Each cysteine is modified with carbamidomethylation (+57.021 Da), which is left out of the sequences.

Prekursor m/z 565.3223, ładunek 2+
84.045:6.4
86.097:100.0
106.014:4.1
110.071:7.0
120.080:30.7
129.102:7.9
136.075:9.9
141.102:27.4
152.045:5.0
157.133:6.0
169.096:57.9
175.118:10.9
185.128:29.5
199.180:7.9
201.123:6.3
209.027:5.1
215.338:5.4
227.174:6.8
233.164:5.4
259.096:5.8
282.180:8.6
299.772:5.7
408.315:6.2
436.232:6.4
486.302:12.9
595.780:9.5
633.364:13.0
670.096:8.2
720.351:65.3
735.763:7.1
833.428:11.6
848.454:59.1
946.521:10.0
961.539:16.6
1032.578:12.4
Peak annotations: [(84.045, "Q-NH3 immonium"), (86.097, "L/I immonium"), (120.080, "F immonium"), (141.102, "a2"), (157.133, "int(AL-CO)"), (169.096, "b2"), (175.118, "y1"), (185.128, "int(AL)"), (201.123, "int(LS)"), (282.180, "b3"), (486.302, "y4"), (633.364, "y5"), (848.454, "y7"), (961.539, "y8"), (1032.578, "y9")]
Call: PALSQFPTLR [99%]
Elemental formula: C52H84N14O14
Theoretical neutral mass: 1128.6291 Da
Backbone bonds with an ion: 6 of 9
Observed mass: 1128.630 Da
Stretches of unproven order: S4-Q5, P7-L9

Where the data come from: The specimen is from Paramecium tetraurelia. Enzymatic digestion was performed using trypsin. Acquisition instrument: timsTOF Pro 2.